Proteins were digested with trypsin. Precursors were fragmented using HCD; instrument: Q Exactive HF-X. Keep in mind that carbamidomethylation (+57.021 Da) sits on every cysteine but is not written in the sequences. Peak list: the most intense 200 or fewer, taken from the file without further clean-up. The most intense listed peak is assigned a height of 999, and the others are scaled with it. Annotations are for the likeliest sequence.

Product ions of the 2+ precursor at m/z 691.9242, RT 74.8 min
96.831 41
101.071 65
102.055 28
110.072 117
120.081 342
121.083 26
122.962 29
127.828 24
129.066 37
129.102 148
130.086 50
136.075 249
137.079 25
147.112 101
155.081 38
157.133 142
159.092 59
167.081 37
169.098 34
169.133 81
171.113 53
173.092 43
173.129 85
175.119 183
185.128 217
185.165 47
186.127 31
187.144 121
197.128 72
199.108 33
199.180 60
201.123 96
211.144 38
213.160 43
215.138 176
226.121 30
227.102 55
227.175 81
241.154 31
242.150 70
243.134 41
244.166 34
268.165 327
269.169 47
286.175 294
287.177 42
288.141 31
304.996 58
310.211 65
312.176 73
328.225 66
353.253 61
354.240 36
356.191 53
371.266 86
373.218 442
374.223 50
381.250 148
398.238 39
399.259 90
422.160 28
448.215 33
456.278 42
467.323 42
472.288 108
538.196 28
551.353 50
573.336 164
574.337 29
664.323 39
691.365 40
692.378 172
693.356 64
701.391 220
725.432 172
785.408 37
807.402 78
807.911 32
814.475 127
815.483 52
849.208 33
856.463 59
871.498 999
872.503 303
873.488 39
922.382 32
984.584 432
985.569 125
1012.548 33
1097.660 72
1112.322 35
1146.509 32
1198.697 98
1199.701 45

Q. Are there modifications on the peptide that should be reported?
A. No modifications to list.

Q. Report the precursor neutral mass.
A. A neutral mass of 1381.834 Da follows from (m/z − 1.00728) × 2.

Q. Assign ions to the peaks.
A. imm Q at 101.07, int(AT-H2O) at 155.08, a(2) at 157.13, int(VP-CO) at 169.13, int(LG) at 171.11, int(AT) at 173.09, int(TV-CO) at 173.13, y(1) at 175.12, b(2) at 185.13, int(TL-CO) at 187.14, int(VP) at 197.13, int(PT) at 199.11, int(LL-CO) at 199.18, int(TV) at 201.12, int(TL) at 215.14, int(LL) at 227.18, int(LQ) at 242.15, b(3)-H2O at 268.17, b(3)-H2O M+1 at 269.17, b(3) at 286.18, b(3) M+1 at 287.18, int(TLL-H2O) at 310.21, int(TLL) at 328.23, y(3)-NH3 at 356.19, a(4) at 371.27, y(3) at 373.22, y(3) M+1 at 374.22, b(4)-H2O at 381.25, b(4) at 399.26, y(4) at 472.29, b(6)-H2O at 551.35, y(5) at 573.34, y(5) M+1 at 574.34, y(6) at 701.39, y(7) at 814.48, y(7) M+1 at 815.48, y(8) at 871.50, y(8) M+1 at 872.50, y(9) at 984.58, y(10) at 1097.66

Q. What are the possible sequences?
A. LATLLGLQTVPTR (confidence 99%)

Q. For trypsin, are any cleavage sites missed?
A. Zero.

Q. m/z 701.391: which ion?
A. m/z 701.391 is identified as y(6), representing the last 6 residues (QTVPTR), charge 1+.

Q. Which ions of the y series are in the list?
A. y1, y3, y4, y5, y6, y7, y8, y9 and y10.

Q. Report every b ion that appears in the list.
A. b2, b3 and b4.